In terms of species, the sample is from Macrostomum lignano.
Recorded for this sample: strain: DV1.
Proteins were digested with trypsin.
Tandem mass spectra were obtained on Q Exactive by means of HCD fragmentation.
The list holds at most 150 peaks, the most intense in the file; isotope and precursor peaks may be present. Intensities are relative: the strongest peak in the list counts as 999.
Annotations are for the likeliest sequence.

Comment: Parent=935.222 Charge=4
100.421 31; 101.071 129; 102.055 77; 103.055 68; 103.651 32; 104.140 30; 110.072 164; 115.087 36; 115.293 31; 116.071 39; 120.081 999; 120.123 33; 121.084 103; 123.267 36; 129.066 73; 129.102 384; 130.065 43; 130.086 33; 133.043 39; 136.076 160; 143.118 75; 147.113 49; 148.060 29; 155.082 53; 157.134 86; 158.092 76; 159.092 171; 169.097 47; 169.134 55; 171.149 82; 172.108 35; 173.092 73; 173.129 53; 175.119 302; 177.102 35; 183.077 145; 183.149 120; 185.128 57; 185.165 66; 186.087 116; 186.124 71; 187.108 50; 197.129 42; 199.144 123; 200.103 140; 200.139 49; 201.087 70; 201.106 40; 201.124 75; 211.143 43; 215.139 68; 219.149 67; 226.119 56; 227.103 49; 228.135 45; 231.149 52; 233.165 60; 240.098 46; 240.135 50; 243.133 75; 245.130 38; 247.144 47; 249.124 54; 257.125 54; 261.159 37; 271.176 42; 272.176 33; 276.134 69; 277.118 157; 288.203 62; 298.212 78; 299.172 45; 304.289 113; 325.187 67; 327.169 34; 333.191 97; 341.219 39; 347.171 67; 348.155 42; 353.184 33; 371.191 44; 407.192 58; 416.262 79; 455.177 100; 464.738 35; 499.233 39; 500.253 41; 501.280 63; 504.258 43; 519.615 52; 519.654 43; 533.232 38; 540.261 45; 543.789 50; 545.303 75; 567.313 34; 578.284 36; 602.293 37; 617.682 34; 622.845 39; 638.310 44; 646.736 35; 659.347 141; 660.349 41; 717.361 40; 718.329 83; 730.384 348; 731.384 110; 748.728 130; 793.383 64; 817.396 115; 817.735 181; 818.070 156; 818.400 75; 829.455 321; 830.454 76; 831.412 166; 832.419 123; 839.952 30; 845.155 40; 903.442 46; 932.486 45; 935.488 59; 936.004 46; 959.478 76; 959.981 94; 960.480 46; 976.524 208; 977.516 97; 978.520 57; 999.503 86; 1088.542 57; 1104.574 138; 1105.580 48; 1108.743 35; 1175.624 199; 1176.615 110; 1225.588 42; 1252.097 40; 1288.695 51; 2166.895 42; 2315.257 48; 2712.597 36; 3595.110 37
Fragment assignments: 175.119: y1, 288.203: y2, 416.262: y3, 545.303: y4, 659.347: y5, 730.384: y6, 829.455: y7, 976.524: y8, 1104.574: y9, 1175.624: y10, 1288.695: y11, 186.124: b2, 333.191: b3, 501.280: b5, 718.329: b7, 831.412: b8, 464.738: b9++, 999.503: b10, 500.253: b10++, 638.310: b12++, 602.293: b17+++, 959.478: b18++, 1225.588: b23++, 817.396: b23+++, 158.092: y1-NH3, 271.176: y2-NH3, 543.789: y9-H2O++, 169.097: b2-NH3, 1088.542: b20-H2O++, 129.066: AG internal, 157.134: AI-CO internal, 172.108: AQ-CO internal, 173.092: EA-CO internal, 183.077: EA-H2O internal, 183.149: LP-CO internal, 185.128: AI internal, 186.087: AN internal, 200.103: AQ internal, 201.087: EA internal, 211.143: LP internal, 219.149: FV-CO internal, 226.119: PAG internal, 233.165: LF-CO internal, 245.130: FP internal, 247.144: FV internal, 249.124: FE-CO internal, 257.125: ANA internal, 261.159: LF internal, 276.134: QF internal, 277.118: FE internal, 299.172: NAI internal, 347.171: AQF internal, 348.155: AFE internal, 353.184: EQL-H2O internal, 371.191: EQL internal, 499.233: PAGC[Carbamidomethyl]L internal, 101.071: Imm-Q, 102.055: Imm-E, 120.081: Imm-F, 133.043: Imm-C(cam), 121.084: Imm-F isotope, 201.106: AQ internal isotope, 660.349: y5 isotope, 731.384: y6 isotope, 817.735: b23+++ isotope, 818.070: b23+++ 2nd isotope, 818.400: b23+++ 3rd isotope, 830.454: y7 isotope, 832.419: b8 isotope, 959.981: b18++ isotope, 960.480: b18++ 2nd isotope, 1105.580: y9 isotope
Peptide candidates:
- KGFPAGC[Carbamidomethyl]LPAFESGKEQLFEANAIAQFVANEQLR	confident
Modified residues: carbamidomethylation on C7
Bond coverage: 21 of 33
Precursor neutral mass: 3736.859 Da